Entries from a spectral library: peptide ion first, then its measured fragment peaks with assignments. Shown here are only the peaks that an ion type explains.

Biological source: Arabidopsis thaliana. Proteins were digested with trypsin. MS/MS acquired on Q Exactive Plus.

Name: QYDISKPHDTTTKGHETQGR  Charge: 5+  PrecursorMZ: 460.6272
mass=175.119 | i=123 | label=y1
mass=198.124 | i=99 | label=int(SK-H2O)
mass=201.123 | i=939 | label=int(IS)
mass=216.134 | i=319 | label=int(SK)
mass=229.118 | i=129 | label=int(DI)
mass=232.140 | i=254 | label=y2
mass=235.119 | i=341 | label=int(PH)
mass=264.134 | i=128 | label=a2
mass=274.118 | i=120 | label=b2-H2O
mass=275.102 | i=260 | label=b2-NH3
mass=279.098 | i=79 | label=int(YD)
mass=343.172 | i=117 | label=y3-NH3
mass=350.143 | i=103 | label=int(PHD)
mass=360.198 | i=313 | label=y3
mass=364.178 | i=142 | label=y6^2
mass=389.145 | i=334 | label=b3-H2O
mass=390.129 | i=195 | label=b3-NH3
mass=392.689 | i=209 | label=y7^2
mass=405.875 | i=97 | label=y11^3
mass=450.245 | i=78 | label=int(SKPH)
mass=456.736 | i=194 | label=y8^2
mass=476.235 | i=141 | label=b8-H2O^2
mass=489.902 | i=427 | label=y13^3
mass=498.257 | i=110 | label=y9-H2O^2
mass=498.751 | i=86 | label=y9-NH3^2
mass=502.230 | i=153 | label=b4-H2O
mass=507.259 | i=224 | label=y9^2
mass=522.254 | i=999 | label=y14^3
mass=533.750 | i=108 | label=b9-H2O^2
mass=534.243 | i=107 | label=b9-NH3^2
mass=557.784 | i=216 | label=y10^2
mass=564.948 | i=178 | label=y15^3
mass=589.262 | i=92 | label=b5-H2O
mass=590.291 | i=413 | label=y5
mass=593.963 | i=493 | label=y16^3
mass=608.306 | i=238 | label=y11^2
mass=631.657 | i=88 | label=y17^3
mass=656.814 | i=80 | label=y12-H2O^2
mass=665.821 | i=416 | label=y12^2
mass=727.348 | i=121 | label=y6
mass=734.350 | i=201 | label=y13^2
mass=773.866 | i=90 | label=y14-H2O^2
mass=774.372 | i=111 | label=y14-H2O^2 M+1
mass=782.877 | i=636 | label=y14^2
mass=784.371 | i=457 | label=y7
Reliability: 99%

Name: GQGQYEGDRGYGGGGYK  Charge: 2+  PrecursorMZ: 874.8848
mass=129.102 | i=395 | label=y1-H2O
mass=130.086 | i=341 | label=y1-NH3
mass=136.076 | i=428 | label=Y immonium
mass=147.113 | i=545 | label=y1
mass=169.061 | i=334 | label=b2-NH3
mass=186.087 | i=975 | label=b2
mass=243.109 | i=279 | label=b3
mass=310.176 | i=337 | label=y2
mass=349.150 | i=89 | label=int(GQY)
mass=354.142 | i=194 | label=b4-NH3
mass=367.197 | i=264 | label=y3
mass=371.166 | i=193 | label=b4
mass=424.220 | i=203 | label=y4
mass=481.240 | i=225 | label=y5
mass=517.204 | i=86 | label=b5-NH3
mass=534.230 | i=106 | label=b5
mass=538.263 | i=429 | label=y6
mass=608.274 | i=81 | label=y12^2
mass=663.275 | i=101 | label=b6
mass=689.806 | i=203 | label=y13^2
mass=720.302 | i=95 | label=b7
mass=753.832 | i=147 | label=y14^2
mass=758.345 | i=153 | label=y8
mass=773.833 | i=101 | label=y15-NH3^2
mass=782.345 | i=938 | label=y15^2
mass=835.322 | i=116 | label=b8
mass=837.860 | i=127 | label=y16-NH3^2
mass=846.374 | i=129 | label=y16^2
mass=865.882 | i=423 | label=p-H2O^2
mass=866.377 | i=999 | label=p-NH3^2
mass=914.448 | i=523 | label=y9
mass=991.426 | i=105 | label=b9
mass=1086.498 | i=692 | label=y11
mass=1183.516 | i=103 | label=a11
mass=1197.524 | i=121 | label=y12-H2O
mass=1198.512 | i=113 | label=y12-NH3
mass=1211.507 | i=249 | label=b11
mass=1215.539 | i=612 | label=y12
mass=1268.527 | i=130 | label=b12
mass=1325.558 | i=144 | label=b13
mass=1361.577 | i=141 | label=y13-NH3
mass=1378.600 | i=702 | label=y13
mass=1382.586 | i=141 | label=b14
mass=1439.597 | i=366 | label=b15
mass=1563.684 | i=478 | label=y15
mass=1574.663 | i=245 | label=a16
mass=1602.663 | i=390 | label=b16
Reliability: 99%

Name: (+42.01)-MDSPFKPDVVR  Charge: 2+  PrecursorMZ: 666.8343
mass=104.053 | i=155 | label=M immonium
mass=120.081 | i=539 | label=F immonium
mass=146.063 | i=169 | label=a1
mass=174.058 | i=372 | label=b1
mass=175.119 | i=364 | label=y1
mass=289.085 | i=620 | label=b2
mass=373.222 | i=160 | label=int(PFK)
mass=479.278 | i=493 | label=y8^2
mass=522.796 | i=403 | label=y9^2
mass=585.335 | i=999 | label=y5
mass=657.832 | i=209 | label=p-H2O^2
mass=713.424 | i=236 | label=y6
mass=860.491 | i=286 | label=y7
mass=957.551 | i=648 | label=y8
Reliability: 99%

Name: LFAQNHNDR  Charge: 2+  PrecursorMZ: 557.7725
mass=86.097 | i=930 | label=L/I immonium
mass=101.071 | i=169 | label=Q immonium
mass=110.072 | i=110 | label=H immonium
mass=120.081 | i=744 | label=F immonium
mass=175.119 | i=466 | label=y1
mass=200.104 | i=117 | label=int(AQ)
mass=233.165 | i=744 | label=a2
mass=261.159 | i=533 | label=b2
mass=383.170 | i=106 | label=y6-H2O^2
mass=383.666 | i=257 | label=y6-NH3^2
mass=404.187 | i=103 | label=y3
mass=427.698 | i=532 | label=y7^2
mass=492.721 | i=111 | label=y8-NH3^2
mass=501.231 | i=285 | label=y8^2
mass=541.246 | i=210 | label=y4
mass=655.288 | i=315 | label=y5
mass=783.348 | i=158 | label=y6
mass=854.389 | i=999 | label=y7
mass=1001.445 | i=180 | label=y8
Reliability: 99%

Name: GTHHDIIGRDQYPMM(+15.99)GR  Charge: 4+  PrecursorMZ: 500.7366
mass=158.092 | i=112 | label=y1-NH3
mass=175.119 | i=205 | label=y1
mass=232.140 | i=173 | label=y2
mass=253.092 | i=86 | label=int(HD)
mass=272.138 | i=178 | label=y5-CH4SO^2
mass=274.613 | i=251 | label=b5^2
mass=275.124 | i=150 | label=int(HH)
mass=278.124 | i=100 | label=b3-H2O
mass=296.134 | i=232 | label=b3
mass=304.138 | i=384 | label=y5^2
mass=315.177 | i=429 | label=y3-CH4SO
mass=331.156 | i=165 | label=b6^2
mass=379.175 | i=416 | label=y3
mass=405.199 | i=145 | label=a4
mass=407.206 | i=333 | label=b8-H2O^2
mass=410.869 | i=102 | label=b11^3
mass=433.194 | i=148 | label=b4
mass=446.217 | i=451 | label=y4-CH4SO
mass=457.214 | i=85 | label=int(GRDQ)
mass=510.216 | i=404 | label=y4
mass=543.269 | i=899 | label=y5-CH4SO
mass=548.220 | i=515 | label=b5
mass=551.771 | i=240 | label=b10^2
mass=581.774 | i=473 | label=y10-CH4SO^2
mass=606.794 | i=132 | label=b11-H2O^2
mass=607.268 | i=628 | label=y5
mass=613.772 | i=417 | label=y10^2
mass=615.801 | i=999 | label=b11^2
mass=633.309 | i=89 | label=a6
mass=638.315 | i=533 | label=y11-CH4SO^2
mass=661.305 | i=270 | label=b6
mass=670.313 | i=391 | label=y11^2
mass=697.332 | i=345 | label=b12^2
mass=752.374 | i=99 | label=y13-CH4SO^2
mass=784.367 | i=74 | label=y13^2
Reliability: 90%
Next best: GTHHDIIGRDQYPM(+15.99)MGR - 5%